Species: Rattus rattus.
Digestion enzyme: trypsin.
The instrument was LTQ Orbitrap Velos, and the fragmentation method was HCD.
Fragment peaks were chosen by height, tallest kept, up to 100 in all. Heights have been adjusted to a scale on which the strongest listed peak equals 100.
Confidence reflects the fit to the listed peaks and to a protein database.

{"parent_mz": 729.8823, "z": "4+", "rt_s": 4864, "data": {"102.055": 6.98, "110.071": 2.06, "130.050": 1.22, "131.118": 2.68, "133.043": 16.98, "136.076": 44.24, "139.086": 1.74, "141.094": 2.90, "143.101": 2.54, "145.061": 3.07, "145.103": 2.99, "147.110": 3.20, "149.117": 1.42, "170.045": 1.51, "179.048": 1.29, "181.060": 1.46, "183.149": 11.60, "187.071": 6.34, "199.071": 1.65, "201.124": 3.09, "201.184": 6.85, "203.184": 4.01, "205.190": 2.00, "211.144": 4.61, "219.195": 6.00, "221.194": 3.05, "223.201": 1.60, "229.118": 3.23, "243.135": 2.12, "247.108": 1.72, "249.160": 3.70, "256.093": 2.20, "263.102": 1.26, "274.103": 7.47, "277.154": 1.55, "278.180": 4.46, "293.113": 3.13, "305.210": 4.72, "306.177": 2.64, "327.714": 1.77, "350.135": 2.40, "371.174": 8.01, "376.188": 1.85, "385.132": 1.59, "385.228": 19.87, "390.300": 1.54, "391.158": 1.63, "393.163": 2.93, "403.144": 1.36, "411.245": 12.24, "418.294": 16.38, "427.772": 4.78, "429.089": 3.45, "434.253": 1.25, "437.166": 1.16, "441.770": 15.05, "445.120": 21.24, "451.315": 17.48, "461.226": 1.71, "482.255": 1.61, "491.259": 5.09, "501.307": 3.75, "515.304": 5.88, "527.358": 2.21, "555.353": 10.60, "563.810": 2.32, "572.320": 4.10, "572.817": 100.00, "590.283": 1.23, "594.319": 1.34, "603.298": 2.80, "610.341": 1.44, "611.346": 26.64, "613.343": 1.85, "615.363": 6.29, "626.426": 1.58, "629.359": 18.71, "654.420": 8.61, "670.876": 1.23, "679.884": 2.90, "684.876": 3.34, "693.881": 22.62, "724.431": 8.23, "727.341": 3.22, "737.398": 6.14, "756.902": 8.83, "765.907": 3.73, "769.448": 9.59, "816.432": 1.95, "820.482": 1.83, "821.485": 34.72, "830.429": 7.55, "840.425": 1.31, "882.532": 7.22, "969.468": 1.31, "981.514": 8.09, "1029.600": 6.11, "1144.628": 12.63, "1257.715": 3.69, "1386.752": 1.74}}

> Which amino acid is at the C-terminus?
Lysine, i.e. K.

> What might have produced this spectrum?
(itraq8)-IHVDLFDLESGEYLC(cam)PLC(cam)K(itraq8) (99%)

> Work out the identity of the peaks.
| m/z | ion |
|---|---|
| 451.315 | y1 |
| 611.346 | y2 |
| 306.177 | y2++ |
| 724.431 | y3 |
| 821.485 | y4 |
| 411.245 | y4++ |
| 981.514 | y5 |
| 491.259 | y5++ |
| 418.294 | b1 |
| 555.353 | b2 |
| 278.180 | b2++ |
| 654.420 | b3 |
| 327.714 | b3++ |
| 769.448 | b4 |
| 385.228 | b4++ |
| 882.532 | b5 |
| 441.770 | b5++ |
| 1029.600 | b6 |
| 515.304 | b6++ |
| 1144.628 | b7 |
| 572.817 | b7++ |
| 1257.715 | b8 |
| 629.359 | b8++ |
| 1386.752 | b9 |
| 693.881 | b9++ |
| 737.398 | b10++ |
| 765.907 | b11++ |
| 830.429 | b12++ |
| 594.319 | y2-NH3 |
| 563.810 | b7-H2O++ |
| 684.876 | b9-H2O++ |
| 756.902 | b11-H2O++ |
| 390.300 | a1 |
| 527.358 | a2 |
| 626.426 | a3 |
| 145.061 | int SG |
| 183.149 | int PL-CO |
| 187.071 | int GE |
| 201.124 | int DL-CO |
| 211.144 | int PL |
| 229.118 | int DL |
| 243.135 | int LE |
| 249.160 | int YL-CO |
| 256.093 | int ESG-H2O |
| 263.102 | int FD |
| 274.103 | int ESG |
| 277.154 | int YL |
| 293.113 | int EY |
| 350.135 | int GEY |
| 371.174 | int LC(cam)P |
| 376.188 | int DLF |
| 403.144 | int ESGE |
| 437.166 | int SGEY |
| 102.055 | imm. E |
| 110.071 | imm. H |
| 133.043 | imm. C(cam) |
| 136.076 | imm. Y |
| 305.210 | whole tag |

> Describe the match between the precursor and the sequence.
Calculated m/z: 729.8828; error: -0.7 ppm.

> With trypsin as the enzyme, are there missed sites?
There are none.

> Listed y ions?
y1, y2, y3, y4 and y5.

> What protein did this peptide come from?
E3 ubiquitin-protein ligase (Ubr1, D5MTG9, Rattus norvegicus), residues 1186 to 1204.